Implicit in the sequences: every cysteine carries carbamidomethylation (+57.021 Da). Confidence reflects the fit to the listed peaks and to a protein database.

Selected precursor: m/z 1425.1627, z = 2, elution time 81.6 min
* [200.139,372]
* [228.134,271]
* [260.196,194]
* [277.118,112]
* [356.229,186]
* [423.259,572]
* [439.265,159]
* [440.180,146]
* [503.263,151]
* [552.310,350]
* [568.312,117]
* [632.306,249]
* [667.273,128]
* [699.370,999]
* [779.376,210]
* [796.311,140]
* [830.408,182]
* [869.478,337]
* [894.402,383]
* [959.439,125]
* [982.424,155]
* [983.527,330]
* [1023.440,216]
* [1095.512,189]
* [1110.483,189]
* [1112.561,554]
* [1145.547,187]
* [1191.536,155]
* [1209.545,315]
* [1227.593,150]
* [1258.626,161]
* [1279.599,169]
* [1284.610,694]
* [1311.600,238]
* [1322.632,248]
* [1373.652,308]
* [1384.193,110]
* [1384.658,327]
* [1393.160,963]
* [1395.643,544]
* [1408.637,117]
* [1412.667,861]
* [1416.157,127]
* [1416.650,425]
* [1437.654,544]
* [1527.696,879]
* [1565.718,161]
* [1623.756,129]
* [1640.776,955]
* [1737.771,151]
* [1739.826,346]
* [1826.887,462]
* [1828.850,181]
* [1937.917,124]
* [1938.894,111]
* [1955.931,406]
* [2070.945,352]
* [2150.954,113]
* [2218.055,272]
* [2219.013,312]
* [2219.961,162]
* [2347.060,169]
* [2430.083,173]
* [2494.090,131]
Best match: NIKM(+15.99)EFDESVLDQGDENGIFEYIK - almost certain, 99%
Modifications: oxidation on M4 | Matched intensity: 87% | Bonds covered: 20 of 23 | Protein match: Apolipophorins (100120378, A0A7M7G5E8) | Species: Nasonia vitripennis | Neutral mass: 2848.311 Da
Ions assigned:
* [200.139,372] (a2)
* [228.134,271] (b2)
* [260.196,194] (y2)
* [277.118,112] (internal EF)
* [356.229,186] (b3)
* [423.259,572] (y3)
* [439.265,159] (b4-CH4SO)
* [440.180,146] (internal FEY)
* [503.263,151] (b4)
* [552.310,350] (y4)
* [568.312,117] (b5-CH4SO)
* [632.306,249] (b5)
* [667.273,128] (n/a)
* [699.370,999] (y5)
* [779.376,210] (b6)
* [796.311,140] (n/a)
* [830.408,182] (b7-CH4SO)
* [869.478,337] (y7)
* [894.402,383] (b7)
* [959.439,125] (n/a)
* [982.424,155] (b17-NH3^2+)
* [983.527,330] (y8)
* [1023.440,216] (b8)
* [1095.512,189] (n/a)
* [1110.483,189] (b9)
* [1112.561,554] (y9)
* [1145.547,187] (b10-CH4SO)
* [1191.536,155] (b10-H2O)
* [1209.545,315] (b10)
* [1227.593,150] (y10)
* [1258.626,161] (b11-CH4SO)
* [1279.599,169] (y22-CH4SO^2+)
* [1284.610,694] (y11)
* [1311.600,238] (y22^2+)
* [1322.632,248] (b11)
* [1373.652,308] (b12-CH4SO)
* [1384.193,110] (n/a)
* [1384.658,327] (n/a)
* [1393.160,963] (parent-CH4SO^2+)
* [1395.643,544] (y12-NH3)
* [1408.637,117] (n/a)
* [1412.667,861] (y12)
* [1416.157,127] (parent-H2O^2+)
* [1416.650,425] (parent-NH3^2+)
* [1437.654,544] (b12)
* [1527.696,879] (y13)
* [1565.718,161] (b13)
* [1623.756,129] (y14-NH3)
* [1640.776,955] (y14)
* [1737.771,151] (b15)
* [1739.826,346] (n/a)
* [1826.887,462] (y16)
* [1828.850,181] (n/a)
* [1937.917,124] (y17-H2O)
* [1938.894,111] (y17-NH3)
* [1955.931,406] (y17)
* [2070.945,352] (y18)
* [2150.954,113] (b19)
* [2218.055,272] (n/a)
* [2219.013,312] (n/a)
* [2219.961,162] (n/a)
* [2347.060,169] (y20)
* [2430.083,173] (y21-CH4SO)
* [2494.090,131] (y21)

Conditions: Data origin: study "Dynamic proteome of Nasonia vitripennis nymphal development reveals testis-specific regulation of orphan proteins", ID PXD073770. Sampled organism(s): Nasonia vitripennis. Digestion protease: trypsin. The measurements were made on Q Exactive HF.